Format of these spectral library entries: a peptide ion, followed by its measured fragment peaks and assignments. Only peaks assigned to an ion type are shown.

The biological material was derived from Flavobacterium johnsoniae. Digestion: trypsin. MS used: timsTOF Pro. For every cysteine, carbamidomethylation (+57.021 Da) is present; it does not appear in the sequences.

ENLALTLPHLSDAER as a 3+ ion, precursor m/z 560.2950
[244.095,7] b2
[286.176,8] internal ALT
[339.165,4] b3-H2O
[357.176,6] b3
[375.192,14] y3
[410.201,6] b4-H2O
[428.208,4] b4
[569.796,6] y10++
[577.259,15] y5
[617.340,4] y11-H2O++
[661.866,8] y12++
[690.342,22] y6
[718.400,4] y13++
[827.393,29] y7
[924.450,100] y8
[1037.550,18] y9
[1251.667,46] y11
Conf.: 99%